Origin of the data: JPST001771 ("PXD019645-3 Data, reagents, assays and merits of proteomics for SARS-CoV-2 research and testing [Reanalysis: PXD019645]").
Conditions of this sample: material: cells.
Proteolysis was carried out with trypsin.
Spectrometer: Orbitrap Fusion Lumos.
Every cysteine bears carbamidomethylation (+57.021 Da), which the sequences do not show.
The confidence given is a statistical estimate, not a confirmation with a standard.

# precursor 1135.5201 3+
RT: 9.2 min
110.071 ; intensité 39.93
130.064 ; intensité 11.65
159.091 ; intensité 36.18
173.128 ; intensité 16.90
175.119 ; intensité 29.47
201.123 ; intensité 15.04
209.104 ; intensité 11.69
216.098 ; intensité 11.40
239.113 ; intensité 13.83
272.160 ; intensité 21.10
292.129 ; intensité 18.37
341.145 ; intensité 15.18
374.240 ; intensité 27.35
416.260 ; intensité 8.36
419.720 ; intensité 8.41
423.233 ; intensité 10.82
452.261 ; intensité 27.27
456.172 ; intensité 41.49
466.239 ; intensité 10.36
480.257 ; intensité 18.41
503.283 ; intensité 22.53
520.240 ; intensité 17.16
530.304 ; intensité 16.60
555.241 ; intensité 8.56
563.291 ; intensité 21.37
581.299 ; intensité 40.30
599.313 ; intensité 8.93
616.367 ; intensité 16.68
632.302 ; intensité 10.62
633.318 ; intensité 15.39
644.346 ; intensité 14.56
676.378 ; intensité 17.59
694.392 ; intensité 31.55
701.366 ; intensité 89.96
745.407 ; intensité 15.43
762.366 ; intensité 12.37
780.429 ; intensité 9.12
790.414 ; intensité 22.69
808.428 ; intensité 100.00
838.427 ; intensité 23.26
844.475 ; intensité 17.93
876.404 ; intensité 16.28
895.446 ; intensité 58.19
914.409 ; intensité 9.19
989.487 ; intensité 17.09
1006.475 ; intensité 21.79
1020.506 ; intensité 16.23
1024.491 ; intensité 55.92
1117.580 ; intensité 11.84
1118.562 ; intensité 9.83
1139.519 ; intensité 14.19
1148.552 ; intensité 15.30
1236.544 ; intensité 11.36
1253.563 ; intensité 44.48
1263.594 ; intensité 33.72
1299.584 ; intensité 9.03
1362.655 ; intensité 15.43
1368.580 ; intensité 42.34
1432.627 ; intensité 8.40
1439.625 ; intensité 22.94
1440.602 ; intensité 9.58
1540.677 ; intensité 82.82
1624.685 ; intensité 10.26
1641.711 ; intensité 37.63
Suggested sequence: SLAAHTLNPDQDVSQWTTADNDEGHGNNQLR [very high]
Mods: none
Chemical formula: C140H214N46O54
Calculated mass: 3403.5414 Da
Mass error: -0.8 ppm
Backbone bonds with an ion: 25 of 30
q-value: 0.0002
Labelled peaks: [(110.071, "imm(H)"), (159.091, "imm(W)"), (173.128, "a2"), (175.119, "y1"), (201.123, "b2"), (209.104, "int. AH"), (216.098, "int. SQ"), (239.113, "int. HT"), (272.160, "b3"), (341.145, "int. PDQ"), (416.260, "y3"), (419.720, "y7++"), (423.233, "int. AHTL"), (452.261, "a5"), (456.172, "int. PDQD"), (466.239, "int. HTLN"), (480.257, "b5"), (530.304, "y4"), (555.241, "int. PDQDV"), (563.291, "b6-H2O"), (581.299, "b6"), (632.302, "b12++"), (644.346, "y5"), (676.378, "b7-H2O"), (694.392, "b7"), (701.366, "y6"), (790.414, "b8-H2O"), (808.428, "b8"), (838.427, "y7"), (895.446, "y8"), (914.409, "y16++"), (1006.475, "y9-H2O"), (1020.506, "b10"), (1024.491, "y9"), (1139.519, "y10"), (1148.552, "b11"), (1236.544, "y11-NH3"), (1253.563, "y11"), (1263.594, "b12"), (1362.655, "b13"), (1368.580, "y12"), (1439.625, "y13"), (1540.677, "y14"), (1624.685, "y15-NH3"), (1641.711, "y15")]